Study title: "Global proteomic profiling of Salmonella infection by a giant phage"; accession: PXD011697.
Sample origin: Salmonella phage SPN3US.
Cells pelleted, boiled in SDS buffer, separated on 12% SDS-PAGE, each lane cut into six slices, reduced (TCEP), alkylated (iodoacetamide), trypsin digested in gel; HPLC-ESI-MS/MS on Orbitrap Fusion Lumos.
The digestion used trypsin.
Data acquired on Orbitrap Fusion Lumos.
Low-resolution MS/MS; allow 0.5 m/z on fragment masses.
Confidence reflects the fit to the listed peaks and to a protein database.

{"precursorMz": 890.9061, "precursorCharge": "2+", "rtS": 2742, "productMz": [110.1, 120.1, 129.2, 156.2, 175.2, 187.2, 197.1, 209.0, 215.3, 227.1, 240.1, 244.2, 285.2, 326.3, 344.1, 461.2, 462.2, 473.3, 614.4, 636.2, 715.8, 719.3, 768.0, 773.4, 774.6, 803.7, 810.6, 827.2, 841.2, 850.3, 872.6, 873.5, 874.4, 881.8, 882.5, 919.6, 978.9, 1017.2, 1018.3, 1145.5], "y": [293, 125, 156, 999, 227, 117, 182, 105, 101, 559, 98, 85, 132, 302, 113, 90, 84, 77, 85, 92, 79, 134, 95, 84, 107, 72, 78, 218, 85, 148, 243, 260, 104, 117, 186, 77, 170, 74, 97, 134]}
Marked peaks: y1 (156.2); y2 (227.1); y3 (326.3); y4 (473.3); y7 (773.4); y9 (1017.2); y10 (1145.5); b2 (215.3); b3 (344.1); b5 (636.2); y2-H2O (209.0); b2-H2O (197.1); a2 (187.2); y12++ or b12-H2O++ (719.3); parent-H2O++ (881.8); H immonium (110.1); F immonium (120.1)
Candidates, best first:
1) ITEYEKDENGEFVAH, 0.99
Mods: none; Mass error: +1.4 ppm; Intensity explained: 55%; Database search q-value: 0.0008; Measured neutral mass: 1779.798 Da